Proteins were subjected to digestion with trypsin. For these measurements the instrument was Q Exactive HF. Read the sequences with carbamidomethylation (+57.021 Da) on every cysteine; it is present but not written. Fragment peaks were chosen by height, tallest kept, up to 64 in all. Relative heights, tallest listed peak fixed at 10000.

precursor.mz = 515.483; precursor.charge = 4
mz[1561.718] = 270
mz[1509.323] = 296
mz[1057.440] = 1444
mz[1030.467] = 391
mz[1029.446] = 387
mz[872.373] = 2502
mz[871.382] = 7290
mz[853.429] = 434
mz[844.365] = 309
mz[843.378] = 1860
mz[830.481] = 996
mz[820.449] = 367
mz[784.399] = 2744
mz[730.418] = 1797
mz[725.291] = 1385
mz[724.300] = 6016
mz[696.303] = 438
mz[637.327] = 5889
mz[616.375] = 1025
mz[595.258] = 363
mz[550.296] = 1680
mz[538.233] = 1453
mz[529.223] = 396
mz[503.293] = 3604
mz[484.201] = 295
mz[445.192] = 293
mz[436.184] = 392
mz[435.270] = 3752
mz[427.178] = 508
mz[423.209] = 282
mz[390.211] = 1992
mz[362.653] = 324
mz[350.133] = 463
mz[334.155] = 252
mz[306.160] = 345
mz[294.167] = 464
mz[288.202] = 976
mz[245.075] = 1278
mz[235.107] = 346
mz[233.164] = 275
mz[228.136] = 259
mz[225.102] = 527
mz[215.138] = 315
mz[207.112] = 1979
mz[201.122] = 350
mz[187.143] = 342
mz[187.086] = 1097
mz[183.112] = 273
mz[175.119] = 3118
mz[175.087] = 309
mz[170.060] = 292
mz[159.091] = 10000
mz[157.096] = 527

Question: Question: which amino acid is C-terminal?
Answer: Arginine, symbol R.

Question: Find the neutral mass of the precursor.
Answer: 2057.903 Da, i.e. (m/z − 1.00728) × 4.

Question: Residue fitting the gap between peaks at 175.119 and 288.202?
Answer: The step is 113.083; leucine or isoleucine (L/I) has residue mass 113.084 and matches it.

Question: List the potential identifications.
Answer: RHEDGEFWMSFSDFLR
Confidence in the match: 99%
Lower-ranked matches: none

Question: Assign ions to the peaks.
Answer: y1+ = 175.119, y2+ = 288.202, y3+ = 435.270, y4+ = 550.296, y5+ = 637.327, y6+ = 784.399, b2+ = 294.167, b3+ = 423.209, b4+ = 538.233, b5+ = 595.258, b6+ = 724.300, b6++ = 362.653, b7++ = 436.184, b8+ = 1057.440, b8++ = 529.223, b7-H2O++ = 427.178, a6+ = 696.303, a8+ = 1029.446, int. SF-CO = 207.112, int. SF = 235.107, int. ED = 245.075, int. FW-CO = 306.160, int. FW = 334.155, int. FSD = 350.133, Imm-W = 159.091

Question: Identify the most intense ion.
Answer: You are looking at Imm-W at m/z 159.091, which corresponds to the immonium ion of tryptophan.